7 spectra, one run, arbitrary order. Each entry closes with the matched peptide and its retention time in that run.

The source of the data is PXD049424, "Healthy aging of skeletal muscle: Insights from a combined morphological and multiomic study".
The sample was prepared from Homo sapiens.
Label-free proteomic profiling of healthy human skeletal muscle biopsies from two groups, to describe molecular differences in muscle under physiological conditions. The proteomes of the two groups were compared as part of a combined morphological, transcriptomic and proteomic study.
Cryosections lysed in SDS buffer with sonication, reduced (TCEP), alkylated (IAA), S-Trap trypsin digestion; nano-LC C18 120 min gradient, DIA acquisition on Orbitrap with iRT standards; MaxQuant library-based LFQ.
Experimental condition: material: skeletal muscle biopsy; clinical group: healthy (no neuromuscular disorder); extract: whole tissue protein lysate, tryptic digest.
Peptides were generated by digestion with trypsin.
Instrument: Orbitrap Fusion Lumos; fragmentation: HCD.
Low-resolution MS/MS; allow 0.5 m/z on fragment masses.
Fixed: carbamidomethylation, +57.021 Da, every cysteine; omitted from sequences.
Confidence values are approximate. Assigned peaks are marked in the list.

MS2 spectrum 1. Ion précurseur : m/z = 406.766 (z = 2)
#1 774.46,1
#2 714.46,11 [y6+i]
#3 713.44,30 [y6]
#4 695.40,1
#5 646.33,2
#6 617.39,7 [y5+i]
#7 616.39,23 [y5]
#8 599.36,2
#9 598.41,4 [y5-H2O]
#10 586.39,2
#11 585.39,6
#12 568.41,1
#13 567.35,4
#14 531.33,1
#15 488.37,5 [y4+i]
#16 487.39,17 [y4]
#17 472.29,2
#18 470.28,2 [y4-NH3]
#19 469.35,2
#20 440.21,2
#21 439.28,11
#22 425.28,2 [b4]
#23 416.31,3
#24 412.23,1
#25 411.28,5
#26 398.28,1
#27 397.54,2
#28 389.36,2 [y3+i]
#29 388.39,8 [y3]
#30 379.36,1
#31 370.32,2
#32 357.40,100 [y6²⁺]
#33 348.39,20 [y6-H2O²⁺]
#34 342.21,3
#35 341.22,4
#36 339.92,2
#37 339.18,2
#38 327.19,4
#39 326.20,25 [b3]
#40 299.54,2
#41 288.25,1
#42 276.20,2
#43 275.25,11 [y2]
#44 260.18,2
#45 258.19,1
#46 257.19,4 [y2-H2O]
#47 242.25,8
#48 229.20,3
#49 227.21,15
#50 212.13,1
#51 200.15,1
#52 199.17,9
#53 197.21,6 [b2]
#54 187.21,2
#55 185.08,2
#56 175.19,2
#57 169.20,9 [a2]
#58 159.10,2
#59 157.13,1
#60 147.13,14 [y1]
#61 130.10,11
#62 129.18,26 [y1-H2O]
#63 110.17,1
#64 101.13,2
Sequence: VPEVIKK
Match confidence: confident, 99%
Elution time: 7.1 minutes

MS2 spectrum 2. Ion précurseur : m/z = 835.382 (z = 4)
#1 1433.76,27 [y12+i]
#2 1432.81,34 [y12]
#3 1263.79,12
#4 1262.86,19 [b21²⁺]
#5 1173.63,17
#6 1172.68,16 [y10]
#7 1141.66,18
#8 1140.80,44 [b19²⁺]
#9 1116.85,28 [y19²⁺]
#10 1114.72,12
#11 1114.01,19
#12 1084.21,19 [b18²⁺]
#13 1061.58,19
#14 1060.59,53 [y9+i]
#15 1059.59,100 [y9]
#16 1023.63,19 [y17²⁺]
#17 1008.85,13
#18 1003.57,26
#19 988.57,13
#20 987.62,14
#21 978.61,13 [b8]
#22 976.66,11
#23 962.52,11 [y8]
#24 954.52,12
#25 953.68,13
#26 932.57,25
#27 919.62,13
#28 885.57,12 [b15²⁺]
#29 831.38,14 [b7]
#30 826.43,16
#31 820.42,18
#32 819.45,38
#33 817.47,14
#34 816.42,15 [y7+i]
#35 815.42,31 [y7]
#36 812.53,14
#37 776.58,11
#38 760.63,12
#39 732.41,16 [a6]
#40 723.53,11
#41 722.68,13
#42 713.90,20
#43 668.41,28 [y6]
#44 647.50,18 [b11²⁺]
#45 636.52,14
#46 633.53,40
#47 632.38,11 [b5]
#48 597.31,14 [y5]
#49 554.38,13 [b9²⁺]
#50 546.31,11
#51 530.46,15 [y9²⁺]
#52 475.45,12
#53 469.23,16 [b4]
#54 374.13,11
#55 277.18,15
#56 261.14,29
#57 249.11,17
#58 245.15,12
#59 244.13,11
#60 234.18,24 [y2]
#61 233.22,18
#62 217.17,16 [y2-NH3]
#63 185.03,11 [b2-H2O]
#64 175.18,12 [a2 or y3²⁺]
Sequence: DSEHYKAFEDAAEEFHPYIPFFATFDSK
Match confidence: confident, 99%
Elution time: 86.1 minutes

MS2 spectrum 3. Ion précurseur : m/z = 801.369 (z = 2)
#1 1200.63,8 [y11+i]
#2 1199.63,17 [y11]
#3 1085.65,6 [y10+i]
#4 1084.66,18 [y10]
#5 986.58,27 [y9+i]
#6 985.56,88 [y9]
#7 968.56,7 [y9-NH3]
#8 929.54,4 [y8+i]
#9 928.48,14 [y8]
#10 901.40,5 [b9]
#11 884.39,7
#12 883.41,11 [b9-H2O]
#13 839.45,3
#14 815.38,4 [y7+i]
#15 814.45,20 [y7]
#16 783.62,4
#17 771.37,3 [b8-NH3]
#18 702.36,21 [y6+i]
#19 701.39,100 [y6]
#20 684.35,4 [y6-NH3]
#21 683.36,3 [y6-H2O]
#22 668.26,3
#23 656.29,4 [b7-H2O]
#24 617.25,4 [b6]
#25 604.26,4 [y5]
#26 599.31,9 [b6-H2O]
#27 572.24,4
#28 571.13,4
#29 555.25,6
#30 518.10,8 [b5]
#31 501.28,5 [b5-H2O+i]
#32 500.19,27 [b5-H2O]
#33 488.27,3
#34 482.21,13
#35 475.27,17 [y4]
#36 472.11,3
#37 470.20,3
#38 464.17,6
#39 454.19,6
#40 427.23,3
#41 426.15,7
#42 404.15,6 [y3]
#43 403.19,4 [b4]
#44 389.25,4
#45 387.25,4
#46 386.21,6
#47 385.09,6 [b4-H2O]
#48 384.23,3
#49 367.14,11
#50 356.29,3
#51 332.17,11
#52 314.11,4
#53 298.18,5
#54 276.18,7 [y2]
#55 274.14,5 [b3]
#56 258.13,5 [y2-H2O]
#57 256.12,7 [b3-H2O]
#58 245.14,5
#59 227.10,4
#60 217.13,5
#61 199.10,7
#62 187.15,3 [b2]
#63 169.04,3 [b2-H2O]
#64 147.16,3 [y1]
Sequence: EGSEDVGNLPEAQEK
Match confidence: confident, 99%
Elution time: 24.5 minutes

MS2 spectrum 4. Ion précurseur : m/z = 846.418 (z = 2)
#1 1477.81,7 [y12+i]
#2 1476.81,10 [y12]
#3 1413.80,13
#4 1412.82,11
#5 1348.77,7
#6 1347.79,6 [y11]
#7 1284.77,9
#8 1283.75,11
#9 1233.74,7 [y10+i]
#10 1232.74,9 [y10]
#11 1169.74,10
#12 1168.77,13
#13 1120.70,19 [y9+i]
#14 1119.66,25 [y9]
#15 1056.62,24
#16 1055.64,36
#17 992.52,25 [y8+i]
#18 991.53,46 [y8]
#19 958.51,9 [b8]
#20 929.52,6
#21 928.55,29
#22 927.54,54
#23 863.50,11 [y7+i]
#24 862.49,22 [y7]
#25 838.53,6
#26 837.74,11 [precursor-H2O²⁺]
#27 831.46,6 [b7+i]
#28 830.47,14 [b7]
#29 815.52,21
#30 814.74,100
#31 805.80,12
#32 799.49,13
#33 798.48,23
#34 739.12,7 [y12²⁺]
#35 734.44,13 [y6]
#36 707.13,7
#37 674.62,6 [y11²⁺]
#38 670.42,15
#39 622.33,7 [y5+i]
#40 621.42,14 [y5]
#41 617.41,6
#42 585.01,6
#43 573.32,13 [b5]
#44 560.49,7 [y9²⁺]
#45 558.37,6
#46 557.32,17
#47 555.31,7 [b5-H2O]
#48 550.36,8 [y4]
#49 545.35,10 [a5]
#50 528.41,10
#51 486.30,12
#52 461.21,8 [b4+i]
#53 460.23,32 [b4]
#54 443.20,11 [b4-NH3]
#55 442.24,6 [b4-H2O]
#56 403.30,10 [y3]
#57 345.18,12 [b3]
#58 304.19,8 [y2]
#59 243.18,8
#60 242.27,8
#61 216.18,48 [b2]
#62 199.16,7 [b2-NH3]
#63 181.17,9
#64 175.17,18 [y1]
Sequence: SQEDLKEQLAM(ox)VER
Match confidence: confident, 99%
Elution time: 34.8 minutes

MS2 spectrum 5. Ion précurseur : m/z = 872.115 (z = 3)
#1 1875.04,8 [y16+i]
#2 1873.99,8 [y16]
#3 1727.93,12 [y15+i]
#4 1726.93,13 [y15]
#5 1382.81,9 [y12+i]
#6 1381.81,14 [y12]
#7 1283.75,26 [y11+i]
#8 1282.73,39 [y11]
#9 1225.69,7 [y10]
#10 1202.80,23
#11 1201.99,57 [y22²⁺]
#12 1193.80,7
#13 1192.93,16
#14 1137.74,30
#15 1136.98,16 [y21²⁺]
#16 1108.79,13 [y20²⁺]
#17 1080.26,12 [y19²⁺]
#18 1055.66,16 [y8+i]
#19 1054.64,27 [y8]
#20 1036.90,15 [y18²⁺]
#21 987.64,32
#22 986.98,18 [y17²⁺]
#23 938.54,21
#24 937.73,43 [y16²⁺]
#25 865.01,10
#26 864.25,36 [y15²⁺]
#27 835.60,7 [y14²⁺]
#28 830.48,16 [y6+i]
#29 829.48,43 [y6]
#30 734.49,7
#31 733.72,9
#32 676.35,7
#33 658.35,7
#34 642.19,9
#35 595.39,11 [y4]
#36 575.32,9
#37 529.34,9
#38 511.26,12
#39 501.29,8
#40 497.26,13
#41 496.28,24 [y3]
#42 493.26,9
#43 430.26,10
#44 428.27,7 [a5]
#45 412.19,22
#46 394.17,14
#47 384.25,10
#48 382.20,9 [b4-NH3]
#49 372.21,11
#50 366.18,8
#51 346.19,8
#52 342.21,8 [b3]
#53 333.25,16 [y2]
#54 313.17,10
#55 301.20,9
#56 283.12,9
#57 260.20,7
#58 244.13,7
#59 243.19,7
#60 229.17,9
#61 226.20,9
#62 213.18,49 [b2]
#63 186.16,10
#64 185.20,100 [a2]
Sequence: LVEGGSVVFGCQVGGNPKPHVYWK
Match confidence: confident, 99%
Elution time: 46.4 minutes

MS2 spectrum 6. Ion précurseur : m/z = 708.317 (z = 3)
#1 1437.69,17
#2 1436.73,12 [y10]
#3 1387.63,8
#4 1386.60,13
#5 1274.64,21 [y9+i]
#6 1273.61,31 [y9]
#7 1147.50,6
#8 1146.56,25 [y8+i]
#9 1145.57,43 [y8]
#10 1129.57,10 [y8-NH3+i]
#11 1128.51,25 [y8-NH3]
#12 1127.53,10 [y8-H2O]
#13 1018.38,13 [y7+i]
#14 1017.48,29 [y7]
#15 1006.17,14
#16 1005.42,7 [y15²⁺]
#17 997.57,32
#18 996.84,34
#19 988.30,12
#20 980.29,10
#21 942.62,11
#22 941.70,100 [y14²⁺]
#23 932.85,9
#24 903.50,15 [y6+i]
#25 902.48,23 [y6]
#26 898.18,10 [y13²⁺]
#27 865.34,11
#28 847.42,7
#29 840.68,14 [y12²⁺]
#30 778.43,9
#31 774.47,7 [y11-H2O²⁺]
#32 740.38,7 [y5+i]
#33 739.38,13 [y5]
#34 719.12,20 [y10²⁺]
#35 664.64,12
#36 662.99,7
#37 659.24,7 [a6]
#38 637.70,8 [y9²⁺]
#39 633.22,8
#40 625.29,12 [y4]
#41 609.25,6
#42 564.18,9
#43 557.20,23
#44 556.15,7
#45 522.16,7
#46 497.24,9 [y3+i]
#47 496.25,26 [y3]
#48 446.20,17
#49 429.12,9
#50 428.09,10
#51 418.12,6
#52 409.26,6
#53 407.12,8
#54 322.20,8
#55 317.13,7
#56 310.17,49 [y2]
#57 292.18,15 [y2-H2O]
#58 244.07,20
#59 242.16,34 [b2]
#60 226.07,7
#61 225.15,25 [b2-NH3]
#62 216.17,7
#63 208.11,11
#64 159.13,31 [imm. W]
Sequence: IQSDNEYKQDYNEWYK
Match confidence: confident, 99%
Elution time: 34.0 minutes

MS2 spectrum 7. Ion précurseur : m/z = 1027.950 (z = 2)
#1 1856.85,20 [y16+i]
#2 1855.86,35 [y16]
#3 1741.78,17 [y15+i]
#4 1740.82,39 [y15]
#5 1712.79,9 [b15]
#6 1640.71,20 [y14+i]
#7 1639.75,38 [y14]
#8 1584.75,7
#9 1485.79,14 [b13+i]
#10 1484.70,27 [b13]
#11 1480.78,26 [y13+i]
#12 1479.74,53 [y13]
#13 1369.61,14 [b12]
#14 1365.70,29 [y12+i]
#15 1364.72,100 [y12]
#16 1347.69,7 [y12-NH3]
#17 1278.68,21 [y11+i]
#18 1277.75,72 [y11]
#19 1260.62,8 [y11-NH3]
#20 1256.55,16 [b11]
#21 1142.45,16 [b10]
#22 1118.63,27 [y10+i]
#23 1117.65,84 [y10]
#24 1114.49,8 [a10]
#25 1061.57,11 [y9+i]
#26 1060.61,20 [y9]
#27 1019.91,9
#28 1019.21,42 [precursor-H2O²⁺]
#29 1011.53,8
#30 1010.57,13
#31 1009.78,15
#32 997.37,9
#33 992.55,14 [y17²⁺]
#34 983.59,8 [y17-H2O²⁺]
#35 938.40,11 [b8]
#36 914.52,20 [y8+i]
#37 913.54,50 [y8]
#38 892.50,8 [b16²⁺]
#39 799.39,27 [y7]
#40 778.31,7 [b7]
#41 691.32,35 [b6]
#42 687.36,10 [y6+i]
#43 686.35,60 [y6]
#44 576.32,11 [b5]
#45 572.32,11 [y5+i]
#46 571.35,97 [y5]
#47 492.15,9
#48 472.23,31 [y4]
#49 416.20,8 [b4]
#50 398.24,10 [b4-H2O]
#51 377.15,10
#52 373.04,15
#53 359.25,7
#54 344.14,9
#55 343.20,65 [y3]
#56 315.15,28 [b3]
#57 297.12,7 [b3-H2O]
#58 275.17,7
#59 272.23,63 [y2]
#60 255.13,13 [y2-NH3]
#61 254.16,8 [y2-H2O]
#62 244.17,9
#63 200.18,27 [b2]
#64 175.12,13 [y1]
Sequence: AKDTCDSCGFNIDVEAPR
Match confidence: confident, 99%
Elution time: 39.5 minutes